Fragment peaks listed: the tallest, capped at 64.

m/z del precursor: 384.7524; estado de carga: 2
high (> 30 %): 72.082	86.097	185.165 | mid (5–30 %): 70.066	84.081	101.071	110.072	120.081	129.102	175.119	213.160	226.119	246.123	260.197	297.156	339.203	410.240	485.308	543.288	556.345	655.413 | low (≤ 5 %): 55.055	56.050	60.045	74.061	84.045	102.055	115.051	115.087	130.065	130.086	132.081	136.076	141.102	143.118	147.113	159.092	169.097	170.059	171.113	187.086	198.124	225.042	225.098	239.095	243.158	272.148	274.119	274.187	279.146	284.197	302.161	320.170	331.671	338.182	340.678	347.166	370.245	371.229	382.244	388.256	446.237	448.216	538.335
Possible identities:
* LVAPQLK, 99%
Mods: none
Elemental formula: C36H65N9O9
Calculated monoisotopic mass: 767.4905 Da
Precursor mass error: -0.4 ppm
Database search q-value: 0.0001
Protein match: Peptidase, M16 (Pitrilysin) family (MXAN_1624, Q1DBU7)
Protein positions: 460-466
Neutral mass: 767.490 Da
Order taken from the database: none
Ions assigned: imm. L/I at 86.097 | a2 at 185.165 | imm. V at 72.082 | y5 at 556.345 | b2 at 213.160 | y4 at 485.308 | imm. P at 70.066 | imm. Q at 101.071 | internal PQ at 226.119 | y6 at 655.413 | y1-H2O at 129.102 | internal APQ at 297.156 | y2 at 260.197 | imm. K-NH3 at 84.081 | internal PQL at 339.203 | internal APQL at 410.240 | y3-NH3 at 371.229 | y1 at 147.113 | imm. Q-NH3 at 84.045 | internal AP at 169.097 | internal AP-CO at 141.102 | y3-H2O at 370.245 | y3 at 388.256 | y4^2 at 243.158 | y1-NH3 at 130.086 | internal VA-CO at 143.118 | internal VA at 171.113 | internal PQ-CO at 198.124 | b3 at 284.197

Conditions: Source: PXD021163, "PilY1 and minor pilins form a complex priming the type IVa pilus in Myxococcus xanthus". Sample from Myxococcus xanthus DK 1622. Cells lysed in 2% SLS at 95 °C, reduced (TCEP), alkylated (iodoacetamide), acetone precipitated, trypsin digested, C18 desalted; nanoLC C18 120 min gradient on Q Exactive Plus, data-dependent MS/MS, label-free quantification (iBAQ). Digest: trypsin.